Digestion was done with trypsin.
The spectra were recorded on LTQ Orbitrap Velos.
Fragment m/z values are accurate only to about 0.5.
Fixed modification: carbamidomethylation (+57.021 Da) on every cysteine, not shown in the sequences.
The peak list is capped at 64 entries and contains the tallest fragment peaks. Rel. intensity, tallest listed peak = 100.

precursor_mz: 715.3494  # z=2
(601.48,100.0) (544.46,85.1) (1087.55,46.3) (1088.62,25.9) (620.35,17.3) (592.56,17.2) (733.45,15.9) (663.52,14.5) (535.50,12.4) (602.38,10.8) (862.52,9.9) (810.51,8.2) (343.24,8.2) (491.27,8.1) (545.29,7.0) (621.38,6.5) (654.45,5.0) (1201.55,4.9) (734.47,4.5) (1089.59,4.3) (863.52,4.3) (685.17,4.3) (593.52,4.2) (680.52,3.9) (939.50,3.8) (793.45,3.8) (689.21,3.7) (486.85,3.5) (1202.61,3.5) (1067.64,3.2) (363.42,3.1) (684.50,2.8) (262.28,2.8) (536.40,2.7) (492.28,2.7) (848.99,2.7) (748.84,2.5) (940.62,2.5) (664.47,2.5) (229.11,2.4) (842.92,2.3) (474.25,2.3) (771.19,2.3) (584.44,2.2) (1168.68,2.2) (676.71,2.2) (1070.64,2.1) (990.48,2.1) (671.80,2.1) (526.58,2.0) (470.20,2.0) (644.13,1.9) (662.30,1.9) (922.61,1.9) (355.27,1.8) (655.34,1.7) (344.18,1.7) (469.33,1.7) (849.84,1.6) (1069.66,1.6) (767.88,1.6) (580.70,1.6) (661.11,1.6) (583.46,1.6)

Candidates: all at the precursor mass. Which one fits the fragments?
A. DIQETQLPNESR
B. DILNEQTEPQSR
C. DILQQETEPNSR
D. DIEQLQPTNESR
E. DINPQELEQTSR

It's E: DINPQELEQTSR. Matched b and y ions stand at 6 for A, 8 for B, 9 for C, 6 for D and 17 for E.

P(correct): 0.99
Labelled peaks: 601.48: y10++; 544.46: y9++; 1087.55: y9; 1088.62: y9 isotope; 620.35: y5; 592.56: y10-H2O++; 733.45: y6; 535.50: y9-H2O++; 862.52: y7; 810.51: b7; 343.24: b3; 491.27: y4; 621.38: y5 isotope; 1201.55: y10; 734.47: y6 isotope; 863.52: y7 isotope; 939.50: b8; 793.45: b7-NH3; 1202.61: y10 isotope; 1067.64: b9; 262.28: y2; 492.28: y4 isotope; 940.62: b8 isotope; 229.11: b2; 474.25: y4-NH3; 1168.68: b10; 1070.64: y9-NH3; 990.48: y8